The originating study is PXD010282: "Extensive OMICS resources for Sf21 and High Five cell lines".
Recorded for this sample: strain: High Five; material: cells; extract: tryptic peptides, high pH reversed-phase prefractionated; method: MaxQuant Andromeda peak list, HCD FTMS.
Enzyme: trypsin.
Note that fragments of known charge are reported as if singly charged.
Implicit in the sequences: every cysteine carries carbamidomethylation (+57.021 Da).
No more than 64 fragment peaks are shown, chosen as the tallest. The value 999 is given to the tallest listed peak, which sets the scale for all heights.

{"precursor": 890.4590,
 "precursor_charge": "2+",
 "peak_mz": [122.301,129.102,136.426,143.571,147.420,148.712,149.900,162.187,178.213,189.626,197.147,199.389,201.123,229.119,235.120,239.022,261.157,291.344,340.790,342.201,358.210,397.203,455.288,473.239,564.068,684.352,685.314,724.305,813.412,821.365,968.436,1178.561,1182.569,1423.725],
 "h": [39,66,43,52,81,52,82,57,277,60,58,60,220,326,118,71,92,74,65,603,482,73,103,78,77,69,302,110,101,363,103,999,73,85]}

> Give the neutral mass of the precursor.
That works out to 1778.903 Da: (m/z − 1.00728) × 2.

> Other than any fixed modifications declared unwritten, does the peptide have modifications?
No, there is none to report.

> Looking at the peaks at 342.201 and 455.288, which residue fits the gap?
Measured gap 113.087 versus residue mass 113.084: a match to leucine or isoleucine (L/I).

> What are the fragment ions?
y1-H2O at 129.102 | a2 at 201.123 | b2 at 229.119 | int(PH) at 235.120 | y2 at 261.157 | b3 at 342.201 | y3 at 358.210 | int(HMK) at 397.203 | b4 at 455.288 | y4 at 473.239 | y6 at 685.314 | y7 at 813.412 | y10 at 1178.561

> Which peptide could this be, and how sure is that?
- EVLLFPHMKPDDPNK (confidence 99%)

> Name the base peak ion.
At m/z 1178.561 the ion is y10, which denotes the last 10 residues (PHMKPDDPNK), charge 1+.